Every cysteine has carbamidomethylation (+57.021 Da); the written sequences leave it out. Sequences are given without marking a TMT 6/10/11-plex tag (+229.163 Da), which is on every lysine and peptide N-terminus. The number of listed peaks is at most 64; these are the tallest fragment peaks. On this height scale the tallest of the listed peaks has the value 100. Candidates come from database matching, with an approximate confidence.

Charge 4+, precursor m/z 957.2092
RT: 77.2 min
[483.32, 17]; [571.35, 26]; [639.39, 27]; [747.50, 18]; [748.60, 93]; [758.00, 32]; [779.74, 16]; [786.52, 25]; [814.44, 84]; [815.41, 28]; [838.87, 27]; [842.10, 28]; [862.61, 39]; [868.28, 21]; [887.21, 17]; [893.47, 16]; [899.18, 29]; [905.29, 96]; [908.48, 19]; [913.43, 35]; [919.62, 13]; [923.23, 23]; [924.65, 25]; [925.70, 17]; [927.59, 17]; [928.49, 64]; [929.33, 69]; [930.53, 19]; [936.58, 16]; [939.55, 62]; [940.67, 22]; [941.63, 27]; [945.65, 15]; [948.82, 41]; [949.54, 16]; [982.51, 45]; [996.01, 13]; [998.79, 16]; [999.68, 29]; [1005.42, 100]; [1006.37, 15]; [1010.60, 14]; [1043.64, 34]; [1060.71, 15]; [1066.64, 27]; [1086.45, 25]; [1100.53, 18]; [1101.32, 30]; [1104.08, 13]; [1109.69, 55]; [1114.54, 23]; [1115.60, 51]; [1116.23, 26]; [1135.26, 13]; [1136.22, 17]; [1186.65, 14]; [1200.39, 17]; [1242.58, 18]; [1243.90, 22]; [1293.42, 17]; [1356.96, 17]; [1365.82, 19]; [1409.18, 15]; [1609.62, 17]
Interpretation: EPNGSAHSSGSTSEKPEEQDAQADNPSFPNPR
Certainty: 90%
Modified residues: only the fixed ones
Elemental formula: C153[13C]8H247N45[15N]2O61
Monoisotopic mass: 3824.7880 Da
Error: +5.2 ppm
Matched intensity: 21%
Cleavages seen: 10 of 31
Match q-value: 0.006
Protein match: Adenylate cyclase type 3 (ADCY3, O60266)
Organism: Homo sapiens
Observed mass: 3824.808 Da
Annotation:
y(4)	483.32
y(7)	814.44
y(8)	928.49
y(9)	1043.64
y(10)	1114.54
y(11)	1242.58
y(18)(2+)	1135.26
y(23)(2+)	1365.82
y(24)(2+)	1409.18
y(29)(3+)	1086.45
b(28)(3+)	1115.60
y(7) 13C	815.41

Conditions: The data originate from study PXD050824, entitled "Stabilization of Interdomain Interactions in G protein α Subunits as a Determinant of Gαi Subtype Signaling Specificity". Origin (species): Homo sapiens. Proteolysis was carried out with trypsin. Spectra from Orbitrap Fusion, fragmentation method CID. Expect fragment mass errors of up to 0.5 m/z.